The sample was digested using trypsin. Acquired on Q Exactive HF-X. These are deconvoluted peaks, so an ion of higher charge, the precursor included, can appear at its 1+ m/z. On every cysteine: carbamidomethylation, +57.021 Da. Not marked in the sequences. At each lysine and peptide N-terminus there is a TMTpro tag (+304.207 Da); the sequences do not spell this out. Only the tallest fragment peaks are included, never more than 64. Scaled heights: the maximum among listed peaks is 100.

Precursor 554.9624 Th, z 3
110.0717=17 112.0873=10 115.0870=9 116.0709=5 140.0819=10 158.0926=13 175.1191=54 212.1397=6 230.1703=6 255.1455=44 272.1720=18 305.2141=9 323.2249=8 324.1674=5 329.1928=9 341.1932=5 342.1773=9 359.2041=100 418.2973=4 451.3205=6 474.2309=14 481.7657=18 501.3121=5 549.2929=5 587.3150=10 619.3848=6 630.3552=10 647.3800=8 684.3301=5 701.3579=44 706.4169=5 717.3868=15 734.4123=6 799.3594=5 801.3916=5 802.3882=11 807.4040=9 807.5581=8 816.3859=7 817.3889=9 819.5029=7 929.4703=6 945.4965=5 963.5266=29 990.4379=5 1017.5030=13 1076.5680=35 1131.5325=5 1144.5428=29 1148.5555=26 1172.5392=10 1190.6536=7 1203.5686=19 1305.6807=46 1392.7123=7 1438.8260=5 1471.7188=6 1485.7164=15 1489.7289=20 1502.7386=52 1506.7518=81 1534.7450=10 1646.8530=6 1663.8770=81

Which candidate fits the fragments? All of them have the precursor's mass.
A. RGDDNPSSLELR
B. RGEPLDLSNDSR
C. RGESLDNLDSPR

Choose C, RGESLDNLDSPR.

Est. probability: 99%
What each peak is: immonium R-NH3 112.0873, y1-NH3+ 158.0926, y1+ 175.1191, y2-NH3+ 255.1455, y2+ 272.1720, whole tag 305.2141, y3-H2O+ 341.1932, y3-NH3+ 342.1773, y3+ 359.2041, y4+ 474.2309, b6++ 481.7657, b2-NH3+ 501.3121, parent-NH3+++ 549.2929, y5+ 587.3150, a3+ 619.3848, b3-NH3+ 630.3552, b3+ 647.3800, y6-NH3+ 684.3301, y6+ 701.3579, a4+ 706.4169, b4-NH3+ 717.3868, b4+ 734.4123, y7-NH3+ 799.3594, y7+ 816.3859, y8+ 929.4703, b6-NH3+ 945.4965, b7+ 1076.5680